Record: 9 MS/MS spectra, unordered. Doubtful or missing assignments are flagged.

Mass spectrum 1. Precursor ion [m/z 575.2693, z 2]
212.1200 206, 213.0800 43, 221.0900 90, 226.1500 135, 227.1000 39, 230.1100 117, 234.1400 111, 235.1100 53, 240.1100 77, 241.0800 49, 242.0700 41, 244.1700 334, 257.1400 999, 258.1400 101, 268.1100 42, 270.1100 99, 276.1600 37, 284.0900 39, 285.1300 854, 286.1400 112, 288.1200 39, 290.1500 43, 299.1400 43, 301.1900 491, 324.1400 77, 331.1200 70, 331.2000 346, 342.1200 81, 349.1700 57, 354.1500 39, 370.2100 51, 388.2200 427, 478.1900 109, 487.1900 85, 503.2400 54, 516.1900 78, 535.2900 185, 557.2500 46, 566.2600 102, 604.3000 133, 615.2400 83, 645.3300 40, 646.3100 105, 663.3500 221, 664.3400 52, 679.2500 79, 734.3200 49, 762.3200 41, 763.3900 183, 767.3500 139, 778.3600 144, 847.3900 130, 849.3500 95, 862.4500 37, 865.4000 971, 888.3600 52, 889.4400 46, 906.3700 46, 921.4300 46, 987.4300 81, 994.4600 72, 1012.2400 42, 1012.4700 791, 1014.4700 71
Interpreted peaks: y2 244.1700, a2 257.1400, b2 285.1300, y3 301.1900, b3-18 354.1500, y4-18 370.2100, y4 388.2200, FSDQ internal 478.1900, b4 487.1900, y5 535.2900, p-18^2 566.2600, b5 615.2400, y6-18 645.3300, y6-17 646.3100, y6 663.3500, a6 734.3200, b6 762.3200, y7 778.3600, y8-18 847.3900, b7 849.3500, y8 865.4000, b8-18 888.3600, b8 906.3700, y9-18 994.4600, y9 1012.4700
Plausible peptides: {"HFSDQFSGPK": 0.99}
Molecular formula: C52H72N14O16
Calculated monoisotopic mass: 1148.5251 Da
Matched intensity: 67%
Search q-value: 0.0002

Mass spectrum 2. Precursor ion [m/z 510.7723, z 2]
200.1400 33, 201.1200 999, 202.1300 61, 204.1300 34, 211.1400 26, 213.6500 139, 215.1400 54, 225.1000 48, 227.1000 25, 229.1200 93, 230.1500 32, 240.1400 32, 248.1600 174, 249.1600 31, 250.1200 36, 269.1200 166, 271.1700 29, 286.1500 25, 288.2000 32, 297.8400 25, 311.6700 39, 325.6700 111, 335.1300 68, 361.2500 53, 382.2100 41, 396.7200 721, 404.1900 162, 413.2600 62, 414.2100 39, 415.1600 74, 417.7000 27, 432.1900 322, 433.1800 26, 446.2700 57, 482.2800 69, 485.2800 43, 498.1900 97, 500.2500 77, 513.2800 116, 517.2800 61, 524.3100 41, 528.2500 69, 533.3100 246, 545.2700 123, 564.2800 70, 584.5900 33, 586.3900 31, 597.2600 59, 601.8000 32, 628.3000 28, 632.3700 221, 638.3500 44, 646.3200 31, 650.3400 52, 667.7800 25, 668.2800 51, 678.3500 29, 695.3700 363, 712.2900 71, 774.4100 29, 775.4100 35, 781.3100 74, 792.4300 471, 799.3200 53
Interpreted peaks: a2 201.1200, IT internal 215.1400, b2 229.1200, y2-18 230.1500, y2 248.1600, y3 361.2500, LPGN internal 382.2100, y7^2 396.7200, PGNY internal 432.1900, y4 524.3100, y5 638.3500, PGNYIT internal 646.3200, y6-17 678.3500, y6 695.3700, y7-18 774.4100, y7-17 775.4100, y7 792.4300
Plausible peptides: {"DLPGNYITK": 0.99}
Molecular formula: C46H73N11O15
Calculated monoisotopic mass: 1019.5288 Da
Matched intensity: 53%
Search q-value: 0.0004

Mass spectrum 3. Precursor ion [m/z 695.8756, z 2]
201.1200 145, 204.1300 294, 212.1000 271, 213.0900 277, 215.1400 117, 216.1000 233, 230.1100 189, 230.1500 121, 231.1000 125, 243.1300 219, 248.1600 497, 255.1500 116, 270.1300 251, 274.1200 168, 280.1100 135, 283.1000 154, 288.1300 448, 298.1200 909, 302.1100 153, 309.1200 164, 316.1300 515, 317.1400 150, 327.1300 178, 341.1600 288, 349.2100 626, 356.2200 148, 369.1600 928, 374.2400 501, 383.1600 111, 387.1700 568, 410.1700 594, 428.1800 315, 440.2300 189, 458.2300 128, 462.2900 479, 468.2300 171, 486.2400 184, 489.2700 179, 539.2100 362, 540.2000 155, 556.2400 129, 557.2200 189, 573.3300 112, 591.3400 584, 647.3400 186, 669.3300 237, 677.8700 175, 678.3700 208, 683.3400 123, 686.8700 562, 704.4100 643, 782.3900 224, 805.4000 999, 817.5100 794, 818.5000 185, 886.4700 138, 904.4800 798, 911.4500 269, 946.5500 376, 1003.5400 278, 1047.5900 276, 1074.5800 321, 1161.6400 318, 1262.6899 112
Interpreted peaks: b2-18 212.1000, b2-17 213.0900, b2 230.1100, y2-18 230.1500, y2 248.1600, b3-17 327.1300, y3 349.2100, ELL internal 356.2200, b4-17 428.1800, y4 462.2900, b5-18 556.2400, b5-17 557.2200, y5-18 573.3300, y5 591.3400, b6-18 669.3300, p-18^2 686.8700, y6 704.4100, b7-18 782.3900, y7 817.5100, b8-18 911.4500, y8 946.5500, y9 1047.5900, y10 1161.6400, y11 1262.6899
Plausible peptides: {"QTNTELLELTTK": 0.99}
Molecular formula: C59H103N15O23
Calculated monoisotopic mass: 1389.7351 Da
Matched intensity: 40%
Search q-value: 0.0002

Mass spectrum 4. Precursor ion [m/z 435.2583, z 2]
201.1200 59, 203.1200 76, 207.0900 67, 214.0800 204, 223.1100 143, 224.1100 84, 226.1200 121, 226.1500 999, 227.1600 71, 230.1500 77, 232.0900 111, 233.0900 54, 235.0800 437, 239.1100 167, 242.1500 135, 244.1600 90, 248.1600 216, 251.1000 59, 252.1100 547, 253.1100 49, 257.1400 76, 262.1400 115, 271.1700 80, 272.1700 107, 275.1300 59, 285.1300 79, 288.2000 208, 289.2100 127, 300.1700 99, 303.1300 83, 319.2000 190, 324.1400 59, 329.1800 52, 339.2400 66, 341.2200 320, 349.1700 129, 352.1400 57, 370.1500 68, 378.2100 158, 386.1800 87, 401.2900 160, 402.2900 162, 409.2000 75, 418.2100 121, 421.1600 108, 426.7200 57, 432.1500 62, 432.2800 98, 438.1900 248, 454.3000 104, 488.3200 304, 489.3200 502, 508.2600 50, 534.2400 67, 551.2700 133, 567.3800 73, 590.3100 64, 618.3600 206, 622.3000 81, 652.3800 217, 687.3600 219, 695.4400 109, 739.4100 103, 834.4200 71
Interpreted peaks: b3-18 214.0800, b3 232.0900, y2 244.1600, b4 303.1300, y3 341.2200, y4 454.3000, y5 567.3800, y7 695.4400
Plausible peptides: {"SSGALLPKP": 0.80}

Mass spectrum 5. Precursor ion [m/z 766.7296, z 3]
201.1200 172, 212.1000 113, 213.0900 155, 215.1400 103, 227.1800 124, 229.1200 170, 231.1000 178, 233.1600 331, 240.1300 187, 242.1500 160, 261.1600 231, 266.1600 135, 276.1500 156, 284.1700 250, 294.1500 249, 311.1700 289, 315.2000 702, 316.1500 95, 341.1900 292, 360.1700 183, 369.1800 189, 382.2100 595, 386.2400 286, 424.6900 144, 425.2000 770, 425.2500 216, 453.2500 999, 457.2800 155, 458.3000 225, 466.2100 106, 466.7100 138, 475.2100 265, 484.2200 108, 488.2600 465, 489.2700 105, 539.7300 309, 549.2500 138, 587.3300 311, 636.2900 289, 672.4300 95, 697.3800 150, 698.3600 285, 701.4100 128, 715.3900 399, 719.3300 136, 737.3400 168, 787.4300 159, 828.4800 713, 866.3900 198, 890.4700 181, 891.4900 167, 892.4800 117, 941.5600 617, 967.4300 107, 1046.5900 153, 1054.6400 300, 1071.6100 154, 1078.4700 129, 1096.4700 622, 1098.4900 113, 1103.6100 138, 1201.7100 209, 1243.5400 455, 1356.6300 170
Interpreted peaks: IQ internal 242.1500, FL internal 261.1600, a3 266.1600, b3-18 276.1500, y2 284.1700, y3 341.1900, b7-18^2 360.1700, b7^2 369.1800, b8-18^2 424.6900, b4 425.2000, b9-18^2 475.2100, b9^2 484.2200, y4 488.2600, b10-18^2 539.7300, y5 587.3300, b6 636.2900, y6-17 698.3600, y6 715.3900, b7-18 719.3300, b7 737.3400, y7 828.4800, b8 866.3900, y8 941.5600, b9 967.4300, y9 1054.6400, b10-18 1078.4700, b10 1096.4700, y10 1201.7100, b11 1243.5400, b12 1356.6300
Plausible peptides: {"HGVMPNTETEFLLIQVFGHK with an M+1 precursor": 0.99}
Molecular formula: C105H161N27O29S
Calculated monoisotopic mass: 2296.1674 Da
Matched intensity: 54%
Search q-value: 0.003

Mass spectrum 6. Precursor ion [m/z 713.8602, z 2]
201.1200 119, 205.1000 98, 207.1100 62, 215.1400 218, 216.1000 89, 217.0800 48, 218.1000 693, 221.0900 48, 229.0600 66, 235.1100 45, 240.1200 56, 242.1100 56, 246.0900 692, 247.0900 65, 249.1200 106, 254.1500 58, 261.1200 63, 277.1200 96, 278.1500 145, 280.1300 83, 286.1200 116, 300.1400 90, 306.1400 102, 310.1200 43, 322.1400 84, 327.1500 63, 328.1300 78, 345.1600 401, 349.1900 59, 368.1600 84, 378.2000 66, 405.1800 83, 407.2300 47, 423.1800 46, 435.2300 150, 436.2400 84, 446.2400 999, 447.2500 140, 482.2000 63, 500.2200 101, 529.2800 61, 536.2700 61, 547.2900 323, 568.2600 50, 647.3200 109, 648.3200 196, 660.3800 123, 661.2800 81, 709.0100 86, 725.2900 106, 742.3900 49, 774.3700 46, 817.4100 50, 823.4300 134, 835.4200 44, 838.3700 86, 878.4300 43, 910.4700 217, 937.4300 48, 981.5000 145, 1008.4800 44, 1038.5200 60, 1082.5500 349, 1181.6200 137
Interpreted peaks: IT internal 215.1400, a2 218.1000, b2-17 229.0600, b2 246.0900, y2 278.1500, ASY internal 322.1400, b3-18 327.1500, b3-17 328.1300, b3 345.1600, y3 349.1900, YIT internal 378.2000, y4 446.2400, b5-17 500.2200, y5-18 529.2800, y5 547.2900, y12-17^2 648.3200, y6 660.3800, y7 823.4300, y8 910.4700, y9 981.5000, y10 1082.5500, y11 1181.6200
Plausible peptides: {"NMVTASYITPAMK": 0.99}
Molecular formula: C62H103N15O19S2
Calculated monoisotopic mass: 1425.6996 Da
Matched intensity: 63%
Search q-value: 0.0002

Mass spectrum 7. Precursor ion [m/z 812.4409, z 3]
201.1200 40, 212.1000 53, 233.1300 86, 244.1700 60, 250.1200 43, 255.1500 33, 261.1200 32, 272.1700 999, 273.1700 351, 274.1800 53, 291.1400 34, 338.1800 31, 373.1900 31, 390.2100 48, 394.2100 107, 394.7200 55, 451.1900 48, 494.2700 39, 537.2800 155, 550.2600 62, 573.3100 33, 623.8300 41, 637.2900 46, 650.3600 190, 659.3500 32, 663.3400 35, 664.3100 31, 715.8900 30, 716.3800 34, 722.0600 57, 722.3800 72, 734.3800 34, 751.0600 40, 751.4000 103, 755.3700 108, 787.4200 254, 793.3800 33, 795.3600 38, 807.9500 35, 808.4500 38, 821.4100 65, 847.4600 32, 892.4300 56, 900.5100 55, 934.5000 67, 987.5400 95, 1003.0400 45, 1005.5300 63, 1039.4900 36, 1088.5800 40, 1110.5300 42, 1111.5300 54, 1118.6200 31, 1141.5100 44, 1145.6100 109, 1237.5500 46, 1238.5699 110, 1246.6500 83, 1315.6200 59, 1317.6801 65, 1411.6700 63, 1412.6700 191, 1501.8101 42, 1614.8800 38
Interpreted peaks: a3 244.1700, THV internal 338.1800, y3-17 373.1900, y3 390.2100, y6^2 394.2100, PDTH internal 451.1900, y8^2 494.2700, y4 537.2800, PDTHV internal 550.2600, y10^2 573.3100, y11^2 623.8300, y5 650.3600, y12^2 659.3500, y13^2 715.8900, y21^3 751.0600, y14^2 751.4000, y6 787.4200, y15^2 807.9500, y15^2 M+1 808.4500, b8 821.4100, y7 900.5100, b9 934.5000, y8 987.5400, b10 1005.5300, y9 1088.5800, b11 1118.6200, y10 1145.6100, y11 1246.6500, y12 1317.6801, y14 1501.8101, y15 1614.8800
Plausible peptides: {"ALSPDTHVLALATGTSIHLFNTR": 0.99}
Molecular formula: C108H175N31O33
Calculated monoisotopic mass: 2434.2969 Da
Matched intensity: 41%
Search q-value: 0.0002

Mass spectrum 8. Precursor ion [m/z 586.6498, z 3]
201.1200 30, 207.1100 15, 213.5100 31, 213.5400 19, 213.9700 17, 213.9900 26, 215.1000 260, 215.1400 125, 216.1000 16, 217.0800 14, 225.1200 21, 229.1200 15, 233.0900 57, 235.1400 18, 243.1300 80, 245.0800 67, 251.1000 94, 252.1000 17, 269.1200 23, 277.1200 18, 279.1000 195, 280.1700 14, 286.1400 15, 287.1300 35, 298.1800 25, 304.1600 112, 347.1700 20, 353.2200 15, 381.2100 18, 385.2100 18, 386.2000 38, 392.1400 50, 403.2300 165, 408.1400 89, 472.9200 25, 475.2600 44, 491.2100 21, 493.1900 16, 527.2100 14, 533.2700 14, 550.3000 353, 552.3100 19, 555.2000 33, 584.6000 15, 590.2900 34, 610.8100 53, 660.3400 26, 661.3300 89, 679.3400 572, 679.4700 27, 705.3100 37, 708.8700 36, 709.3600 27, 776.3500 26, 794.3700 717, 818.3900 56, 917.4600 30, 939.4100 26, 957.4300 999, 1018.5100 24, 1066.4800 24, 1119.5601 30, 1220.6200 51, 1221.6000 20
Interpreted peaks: a2 215.1400, b2-18 225.1200, b2 243.1300, y5-17^2 287.1300, y3 347.1700, y4 475.2600, y5 590.2900, y11^2 610.8100, y12^2 660.3400, y6 705.3100, y13^2 708.8700, y7 818.3900, y8 917.4600, y9 1018.5100, y10 1119.5601, y11 1220.6200
Plausible peptides: {"EIVPVTTTVLDDKGDR": 0.90}
Molecular formula: C75H128N20O28
Calculated monoisotopic mass: 1756.9207 Da
Matched intensity: 13%
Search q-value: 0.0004

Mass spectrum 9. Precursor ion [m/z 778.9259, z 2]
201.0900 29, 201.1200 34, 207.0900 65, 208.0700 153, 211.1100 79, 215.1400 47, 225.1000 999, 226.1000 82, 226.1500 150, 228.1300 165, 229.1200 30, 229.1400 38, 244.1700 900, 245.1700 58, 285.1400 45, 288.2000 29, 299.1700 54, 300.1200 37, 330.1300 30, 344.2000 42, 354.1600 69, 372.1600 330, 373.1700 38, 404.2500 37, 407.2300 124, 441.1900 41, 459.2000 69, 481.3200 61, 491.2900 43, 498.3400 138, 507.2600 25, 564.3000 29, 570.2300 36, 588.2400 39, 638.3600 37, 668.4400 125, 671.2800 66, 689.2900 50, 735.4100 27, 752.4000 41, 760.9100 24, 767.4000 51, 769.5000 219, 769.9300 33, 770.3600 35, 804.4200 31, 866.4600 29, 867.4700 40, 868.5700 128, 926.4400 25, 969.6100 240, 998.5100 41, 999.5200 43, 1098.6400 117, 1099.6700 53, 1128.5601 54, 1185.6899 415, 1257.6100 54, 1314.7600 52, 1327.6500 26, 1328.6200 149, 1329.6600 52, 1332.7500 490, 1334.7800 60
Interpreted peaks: b2-18 207.0900, b2 225.1000, y2 288.2000, b3-18 354.1600, b3 372.1600, b4-18 441.1900, b4 459.2000, y4-17 481.3200, y4 498.3400, b5-18 570.2300, b5 588.2400, y6 668.4400, b6-18 671.2800, b6 689.2900, y13^2 735.4100, y7 769.5000, p-18^2 769.9300, b7-18 770.3600, y8 868.5700, y9 969.6100, y10 1098.6400, y11 1185.6899, y12-18 1314.7600, y12 1332.7500
Plausible peptides: {"SHFSETVTGLPIIR": 0.99}
Molecular formula: C70H113N19O21
Calculated monoisotopic mass: 1555.8358 Da
Matched intensity: 56%
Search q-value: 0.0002

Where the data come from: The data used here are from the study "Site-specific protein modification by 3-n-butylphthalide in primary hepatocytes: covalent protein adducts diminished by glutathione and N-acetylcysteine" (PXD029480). The sample comes from Rattus norvegicus. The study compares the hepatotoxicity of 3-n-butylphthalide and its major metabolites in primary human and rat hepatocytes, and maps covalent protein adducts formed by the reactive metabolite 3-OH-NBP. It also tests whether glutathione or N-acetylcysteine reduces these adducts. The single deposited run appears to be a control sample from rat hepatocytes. Primary rat hepatocyte proteins digested and analysed by LC-MS/MS on a Q Exactive HF-X to identify 3-OH-NBP-modified Cys, Lys and Ser sites. The protein sample was treated with trypsin for digestion. The data come from Q Exactive HF-X.